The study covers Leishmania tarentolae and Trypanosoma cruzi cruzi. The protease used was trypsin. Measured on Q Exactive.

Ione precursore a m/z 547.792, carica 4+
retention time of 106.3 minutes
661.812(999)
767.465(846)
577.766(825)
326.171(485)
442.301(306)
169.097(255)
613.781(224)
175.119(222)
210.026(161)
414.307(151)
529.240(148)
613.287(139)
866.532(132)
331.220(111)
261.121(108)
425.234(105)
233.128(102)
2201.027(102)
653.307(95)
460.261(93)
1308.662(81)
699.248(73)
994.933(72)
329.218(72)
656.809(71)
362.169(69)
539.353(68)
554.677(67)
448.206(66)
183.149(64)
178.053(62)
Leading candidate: KVTLPLDVPAPYTSMDERR
Est. probability: 99%
Modified residues: none; Molecular formula: C96H158N26O30S; Calculated monoisotopic mass: 2187.1358 Da; Backbone bonds with an ion: 11 of 18; Taxon: Trypanosoma cruzi; Observed mass: 2187.139 Da; Stretches of unproven order: K1-T3, L6-D7, Y12-D16
Peak annotations:
| m/z | ion |
|---|---|
| 169.097 | int PA |
| 175.119 | y1 |
| 233.128 | int PY-CO |
| 261.121 | int PY |
| 326.171 | int PLD |
| 329.218 | b3 |
| 331.220 | y2 |
| 362.169 | int PYT |
| 414.307 | a4 |
| 442.301 | b4 |
| 460.261 | y3 |
| 529.240 | y8²⁺ |
| 539.353 | b5 |
| 577.766 | y9²⁺ |
| 613.287 | y10²⁺ |
| 661.812 | y11²⁺ |
| 767.465 | b7 |
| 866.532 | b8 |